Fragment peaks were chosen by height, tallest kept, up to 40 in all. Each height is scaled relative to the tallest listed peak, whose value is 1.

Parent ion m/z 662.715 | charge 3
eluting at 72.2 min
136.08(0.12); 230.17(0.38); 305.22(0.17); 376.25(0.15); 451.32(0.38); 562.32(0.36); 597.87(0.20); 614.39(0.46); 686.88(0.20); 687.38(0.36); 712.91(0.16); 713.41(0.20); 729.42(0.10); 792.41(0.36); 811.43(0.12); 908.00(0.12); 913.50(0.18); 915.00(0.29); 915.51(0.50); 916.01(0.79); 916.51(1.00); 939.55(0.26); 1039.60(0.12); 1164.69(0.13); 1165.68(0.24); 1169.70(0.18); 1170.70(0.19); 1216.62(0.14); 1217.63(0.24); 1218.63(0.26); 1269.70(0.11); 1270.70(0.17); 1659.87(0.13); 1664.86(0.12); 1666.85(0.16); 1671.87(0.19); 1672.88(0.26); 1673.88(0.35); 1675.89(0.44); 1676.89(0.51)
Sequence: (+304.21)-AADTEVRPLDYK(+304.21)
Confidence: 99%
Molecular formula: C76[13C]14H146N18[15N]4O27
Bond coverage: 7 of 11
Taxon: Mus musculus
Precursor neutral mass: 1985.123 Da
Order not shown by the fragments: A2-D3, T4-E5, V6-R7, P8-L9
Peak annotations: y2 = 614.39 | y1 = 451.32 | b3 = 562.32 | b5 = 792.41 | y5 = 939.55 | b10++ = 686.88 | y7++ = 597.87 | y9++ 13C = 713.41 | whole tag = 305.22 | y9++ = 712.91 | b1 = 376.25 | Y immonium = 136.08 | y3 = 729.42

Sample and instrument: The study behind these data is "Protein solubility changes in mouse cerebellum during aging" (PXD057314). The sample was sourced from Mus musculus. The sample: run type: fraction series; material: cerebellum; fraction: 64. Enzyme used for proteolysis: trypsin. Instrument = Orbitrap Exploris 480; fragmentation = HCD.